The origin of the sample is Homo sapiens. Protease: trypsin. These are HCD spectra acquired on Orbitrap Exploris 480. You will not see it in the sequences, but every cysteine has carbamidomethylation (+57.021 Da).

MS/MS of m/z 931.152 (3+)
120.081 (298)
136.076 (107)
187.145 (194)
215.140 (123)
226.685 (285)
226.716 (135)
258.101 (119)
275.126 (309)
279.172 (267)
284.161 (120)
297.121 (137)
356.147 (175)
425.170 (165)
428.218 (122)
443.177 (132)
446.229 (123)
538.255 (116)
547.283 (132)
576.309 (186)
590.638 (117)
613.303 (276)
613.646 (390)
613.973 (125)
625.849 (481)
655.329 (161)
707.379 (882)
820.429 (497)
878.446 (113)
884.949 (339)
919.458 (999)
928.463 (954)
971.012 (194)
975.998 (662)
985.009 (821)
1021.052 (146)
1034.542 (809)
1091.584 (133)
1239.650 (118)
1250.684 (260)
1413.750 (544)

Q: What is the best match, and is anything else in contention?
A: HHYLRPSLFVYPEESLVIGSSTLF
Reliability: 99%

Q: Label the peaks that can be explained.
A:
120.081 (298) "imm F"
136.076 (107) "imm Y"
187.145 (194) "internal-TL-CO"
215.140 (123) "internal-TL"
226.685 (285) "unassigned"
226.716 (135) "unassigned"
258.101 (119) "unassigned"
275.126 (309) "b2"
279.172 (267) "y2"
284.161 (120) "unassigned"
297.121 (137) "unassigned"
356.147 (175) "internal-PEE"
425.170 (165) "unassigned"
428.218 (122) "unassigned"
443.177 (132) "internal-PEES"
446.229 (123) "unassigned"
538.255 (116) "unassigned"
547.283 (132) "unassigned"
576.309 (186) "b9²⁺"
590.638 (117) "unassigned"
613.303 (276) "unassigned"
613.646 (390) "unassigned"
613.973 (125) "unassigned"
625.849 (481) "b10²⁺"
655.329 (161) "internal-PEESLV"
707.379 (882) "b5"
820.429 (497) "b13²⁺"
878.446 (113) "unassigned"
884.949 (339) "b14²⁺"
919.458 (999) "b15-H2O²⁺"
928.463 (954) "b15²⁺"
971.012 (194) "unassigned"
975.998 (662) "b16-H2O²⁺"
985.009 (821) "b16²⁺"
1021.052 (146) "unassigned"
1034.542 (809) "b17²⁺"
1091.584 (133) "unassigned"
1239.650 (118) "unassigned"
1250.684 (260) "b10"
1413.750 (544) "b11"

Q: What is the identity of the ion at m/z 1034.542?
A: m/z 1034.542 corresponds to b17²⁺, i.e. the first 17 residues (HHYLRPSLFVYPEESLV), charge 2+.